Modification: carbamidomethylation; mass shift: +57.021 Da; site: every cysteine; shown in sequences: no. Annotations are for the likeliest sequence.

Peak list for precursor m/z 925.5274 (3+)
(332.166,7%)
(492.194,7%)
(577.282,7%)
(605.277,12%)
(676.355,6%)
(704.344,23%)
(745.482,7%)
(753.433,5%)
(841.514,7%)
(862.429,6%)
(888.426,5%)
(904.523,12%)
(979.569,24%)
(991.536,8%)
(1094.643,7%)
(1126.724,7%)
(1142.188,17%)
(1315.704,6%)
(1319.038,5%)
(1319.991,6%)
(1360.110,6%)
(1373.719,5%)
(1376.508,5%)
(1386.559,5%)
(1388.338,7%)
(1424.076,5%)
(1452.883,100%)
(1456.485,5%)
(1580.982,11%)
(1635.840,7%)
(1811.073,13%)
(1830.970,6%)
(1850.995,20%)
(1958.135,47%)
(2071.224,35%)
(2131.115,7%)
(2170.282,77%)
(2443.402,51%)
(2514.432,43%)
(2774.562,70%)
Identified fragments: 745.482 (y7); 1452.883 (y14); 1580.982 (y15); 841.514 (y16^2+); 1811.073 (y17); 1958.135 (y18); 979.569 (y18^2+); 2071.224 (y19); 2170.282 (y20); 1142.188 (y21^2+); 2443.402 (y22); 2514.432 (y23); 332.166 (b3); 492.194 (b4); 605.277 (b5); 704.344 (b6); 2131.115 (b19); 753.433 (b7-64); 577.282 (a5); 676.355 (a6); 2774.562 (parent)
What it could be:
#1 M(+15.99)LACIVLFETKPPMGLVITLASILK, 0.99
Elemental formula: C128H220N28O33S3; Intensity explained: 81%; Bonds covered: 12 of 24; Observed mass: 2773.560 Da; Stretches of unproven order: M1-L2, P12-I18, L20-K25

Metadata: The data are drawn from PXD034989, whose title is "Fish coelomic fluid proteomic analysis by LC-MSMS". The digesting enzyme was trypsin. The spectra were recorded on timsTOF Pro.